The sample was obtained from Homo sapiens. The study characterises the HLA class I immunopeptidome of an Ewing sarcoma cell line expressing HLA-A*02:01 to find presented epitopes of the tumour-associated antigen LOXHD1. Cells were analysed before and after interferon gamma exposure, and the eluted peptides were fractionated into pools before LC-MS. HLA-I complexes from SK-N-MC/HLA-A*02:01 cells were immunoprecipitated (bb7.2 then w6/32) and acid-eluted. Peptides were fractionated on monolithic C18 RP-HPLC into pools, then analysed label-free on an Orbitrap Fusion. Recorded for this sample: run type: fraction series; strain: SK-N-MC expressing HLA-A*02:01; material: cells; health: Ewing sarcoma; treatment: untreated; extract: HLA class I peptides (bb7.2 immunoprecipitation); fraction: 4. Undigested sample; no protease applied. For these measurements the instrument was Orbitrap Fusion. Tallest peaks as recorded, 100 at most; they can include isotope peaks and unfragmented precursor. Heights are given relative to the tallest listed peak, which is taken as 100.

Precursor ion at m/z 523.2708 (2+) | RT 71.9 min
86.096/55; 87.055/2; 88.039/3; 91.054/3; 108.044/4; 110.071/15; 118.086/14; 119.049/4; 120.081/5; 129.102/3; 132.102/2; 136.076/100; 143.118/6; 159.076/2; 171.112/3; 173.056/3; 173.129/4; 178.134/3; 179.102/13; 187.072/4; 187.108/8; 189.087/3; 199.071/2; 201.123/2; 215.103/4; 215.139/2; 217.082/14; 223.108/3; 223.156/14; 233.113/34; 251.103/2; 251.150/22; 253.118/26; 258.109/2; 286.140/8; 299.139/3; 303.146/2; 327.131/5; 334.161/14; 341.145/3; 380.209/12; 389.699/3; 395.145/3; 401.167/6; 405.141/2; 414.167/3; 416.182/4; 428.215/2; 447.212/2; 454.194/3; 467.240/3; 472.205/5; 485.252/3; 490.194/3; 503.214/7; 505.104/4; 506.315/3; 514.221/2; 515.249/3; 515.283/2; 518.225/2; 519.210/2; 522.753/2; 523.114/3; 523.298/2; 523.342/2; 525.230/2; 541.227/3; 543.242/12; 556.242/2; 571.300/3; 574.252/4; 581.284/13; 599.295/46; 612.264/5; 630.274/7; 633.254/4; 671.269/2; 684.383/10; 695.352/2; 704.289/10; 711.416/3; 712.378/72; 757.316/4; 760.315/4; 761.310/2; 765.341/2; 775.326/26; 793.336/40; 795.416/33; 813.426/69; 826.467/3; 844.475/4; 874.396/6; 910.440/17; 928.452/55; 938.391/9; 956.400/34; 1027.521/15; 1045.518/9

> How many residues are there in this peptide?
A total of 9 residues.

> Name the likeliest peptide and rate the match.
#1 HLFSNITDV, almost certain, 99%

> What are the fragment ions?
b6: 712.378
b7: 813.426
b8: 928.452
imm. L/I: 86.096
b5: 599.295
y2: 233.113
b7-H2O: 795.416
b2: 251.150
b8-H2O: 910.440
imm. H: 110.071
y1: 118.086
a2: 223.156
TD internal: 217.082
y3: 334.161
b5-H2O: 581.284
b3-H2O: 380.209
a6: 684.383
imm. F: 120.081
y2-H2O: 215.103
b4-H2O: 467.240
TD-CO internal: 189.087
b4: 485.252
a5: 571.300
imm. D: 88.039
imm. N: 87.055
TD-H2O internal: 199.071
b6-NH3: 695.352
IT internal: 215.139

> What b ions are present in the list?
b2, b4, b5, b6, b7 and b8.

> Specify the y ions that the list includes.
y1, y2 and y3.

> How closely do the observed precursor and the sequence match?
Using the theoretical m/z of 523.2693, one obtains an error of +2.9 ppm.